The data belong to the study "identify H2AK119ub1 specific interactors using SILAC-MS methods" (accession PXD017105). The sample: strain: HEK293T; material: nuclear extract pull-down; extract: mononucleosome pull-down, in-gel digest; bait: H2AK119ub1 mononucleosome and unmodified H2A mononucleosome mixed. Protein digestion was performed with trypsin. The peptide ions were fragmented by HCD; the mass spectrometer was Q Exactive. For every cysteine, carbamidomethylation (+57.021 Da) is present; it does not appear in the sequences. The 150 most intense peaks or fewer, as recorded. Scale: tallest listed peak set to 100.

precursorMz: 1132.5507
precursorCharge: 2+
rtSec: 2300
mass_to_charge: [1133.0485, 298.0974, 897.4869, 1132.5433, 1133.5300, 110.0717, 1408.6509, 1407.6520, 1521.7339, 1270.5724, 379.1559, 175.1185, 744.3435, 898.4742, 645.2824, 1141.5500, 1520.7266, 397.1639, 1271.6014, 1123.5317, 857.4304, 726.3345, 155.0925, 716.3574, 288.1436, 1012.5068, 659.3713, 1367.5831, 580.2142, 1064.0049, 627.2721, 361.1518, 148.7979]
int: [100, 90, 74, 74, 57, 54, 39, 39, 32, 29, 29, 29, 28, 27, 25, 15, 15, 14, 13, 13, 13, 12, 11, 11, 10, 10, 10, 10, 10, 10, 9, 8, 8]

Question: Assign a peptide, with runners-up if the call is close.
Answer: HCVTFVLHEEDHTLGNSLR
Confidence in the match: 0.99

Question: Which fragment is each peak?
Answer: p++ iso1 1133.0485, b2 298.0974, y8 897.4869, p++ 1132.5433, imm. H 110.0717, y12 iso1 1408.6509, y12 1407.6520, y11 1270.5724, b3-H2O 379.1559, y1 175.1185, b6 744.3435, b5 645.2824, y10 1141.5500, y13 1520.7266, b3 397.1639, b9 1123.5317, b7 857.4304, b6-H2O 726.3345, y9 1012.5068, y6 659.3713, b11 1367.5831, y18++ 1064.0049, b5-H2O 627.2721, internal CVT 361.1518

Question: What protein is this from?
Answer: DNA-directed RNA polymerases I and III subunit RPAC2 (POLR1D, P0DPB6), residues 38 to 56.